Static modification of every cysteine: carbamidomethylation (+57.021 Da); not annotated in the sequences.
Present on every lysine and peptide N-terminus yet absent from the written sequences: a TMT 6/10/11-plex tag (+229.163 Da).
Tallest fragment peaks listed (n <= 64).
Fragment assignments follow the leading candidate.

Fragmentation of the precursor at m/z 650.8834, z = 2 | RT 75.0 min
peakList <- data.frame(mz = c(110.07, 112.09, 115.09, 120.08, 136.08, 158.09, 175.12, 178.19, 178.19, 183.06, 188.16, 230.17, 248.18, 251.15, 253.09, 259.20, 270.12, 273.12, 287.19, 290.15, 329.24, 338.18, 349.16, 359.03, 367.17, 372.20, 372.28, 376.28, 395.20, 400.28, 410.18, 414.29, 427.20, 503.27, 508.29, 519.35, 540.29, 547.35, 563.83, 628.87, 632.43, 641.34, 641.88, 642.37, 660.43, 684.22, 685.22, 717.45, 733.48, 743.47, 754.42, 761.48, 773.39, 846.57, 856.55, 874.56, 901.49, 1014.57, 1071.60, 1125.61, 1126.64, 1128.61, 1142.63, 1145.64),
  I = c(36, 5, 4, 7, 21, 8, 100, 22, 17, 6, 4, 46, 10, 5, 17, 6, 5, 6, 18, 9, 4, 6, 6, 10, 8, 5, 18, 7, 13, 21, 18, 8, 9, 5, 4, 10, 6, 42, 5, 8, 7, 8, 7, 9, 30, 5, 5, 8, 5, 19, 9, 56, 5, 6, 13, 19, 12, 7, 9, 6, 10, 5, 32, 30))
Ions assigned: 175.12 y1; 290.15 y2; 427.20 y3; 540.29 y4; 641.34 y5; 754.42 y6; 901.49 y7; 1014.57 y8; 287.19 b1; 400.28 b2; 547.35 b3; 660.43 b4; 761.48 b5; 874.56 b6; 1126.64 b8; 563.83 b8++; 158.09 y1-NH3; 273.12 y2-NH3; 410.18 y3-NH3; 743.47 b5-H2O; 856.55 b6-H2O; 259.20 a1; 372.28 a2; 519.35 a3; 632.43 a4; 733.48 a5; 846.57 a6; 641.88 precursor-H2O++; 642.37 precursor-NH3++; 251.15 int(IH); 253.09 int(HD); 110.07 immonium H; 112.09 immonium R-NH3; 120.08 immonium F; 230.17 intact tag
Likeliest peptide: GLFITIHDR
How sure: 0.99
Mods: only the fixed ones | Molecular formula: C57[13C]4H98N15[15N]O15 | Monoisotopic mass: 1299.7502 Da | Error: +1.6 ppm | Bond coverage: 8 of 8 | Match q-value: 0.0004 | Order taken from the database: none

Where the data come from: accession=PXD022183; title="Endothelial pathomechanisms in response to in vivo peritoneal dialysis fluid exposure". The specimen is from Homo sapiens. The proteins underwent trypsin digestion. Instrument: Q Exactive, HCD.